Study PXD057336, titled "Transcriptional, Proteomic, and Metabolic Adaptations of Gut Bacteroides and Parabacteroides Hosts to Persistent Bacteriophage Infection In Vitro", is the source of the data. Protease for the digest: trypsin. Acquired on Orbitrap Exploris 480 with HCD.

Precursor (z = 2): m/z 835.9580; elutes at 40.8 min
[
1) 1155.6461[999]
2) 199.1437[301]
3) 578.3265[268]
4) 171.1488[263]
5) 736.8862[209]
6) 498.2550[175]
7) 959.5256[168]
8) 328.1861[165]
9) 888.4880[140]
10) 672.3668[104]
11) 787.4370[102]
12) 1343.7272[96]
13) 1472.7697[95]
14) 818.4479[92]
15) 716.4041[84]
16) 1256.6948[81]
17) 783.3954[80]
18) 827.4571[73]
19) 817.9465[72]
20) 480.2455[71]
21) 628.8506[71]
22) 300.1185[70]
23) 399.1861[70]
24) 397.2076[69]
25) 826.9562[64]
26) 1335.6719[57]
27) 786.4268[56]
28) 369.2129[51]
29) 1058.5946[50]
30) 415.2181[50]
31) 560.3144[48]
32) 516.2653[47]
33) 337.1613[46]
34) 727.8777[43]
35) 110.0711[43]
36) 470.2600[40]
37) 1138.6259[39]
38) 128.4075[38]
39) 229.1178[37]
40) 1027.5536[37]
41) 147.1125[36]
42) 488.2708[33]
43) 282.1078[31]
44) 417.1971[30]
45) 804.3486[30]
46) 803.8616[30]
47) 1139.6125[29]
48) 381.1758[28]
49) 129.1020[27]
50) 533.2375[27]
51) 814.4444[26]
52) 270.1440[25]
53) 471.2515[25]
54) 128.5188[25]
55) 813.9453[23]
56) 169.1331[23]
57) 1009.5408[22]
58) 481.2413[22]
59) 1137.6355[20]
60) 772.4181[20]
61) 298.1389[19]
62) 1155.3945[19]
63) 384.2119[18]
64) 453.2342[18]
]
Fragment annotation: y1-H2O+ 129.1020, y1+ 147.1125, a2+ 171.1488, b2+ 199.1437, int VE 229.1178, b3+ 328.1861, int TPVA 369.2129, b4-H2O+ 397.2076, b4+ 415.2181, int VEST 417.1971, a5+ 488.2708, b5-H2O+ 498.2550, b5+ 516.2653, y4+ 560.3144, y11++ 578.3265, y12++ 628.8506, y13++ 672.3668, y6+ 716.4041, y14-H2O++ 727.8777, y14++ 736.8862, y15++ 786.4268, y7+ 787.4370, parent-H2O++ 826.9562, parent-H2O++ iso1 827.4571, y8+ 888.4880, y9+ 959.5256, y10+ 1058.5946, y11-H2O+ 1137.6355, y11-NH3+ 1138.6259, y11+ 1155.6461, y12+ 1256.6948, y13+ 1343.7272, y14+ 1472.7697
Peptide: VVESTPVATAGVRQEK - 99%
Modified residues: none
Calculated mass: 1669.8999 Da
Precursor mass error: +0.9 ppm
Observed mass: 1669.901 Da
Residues the ladder does not order: G11-V12, R13-E15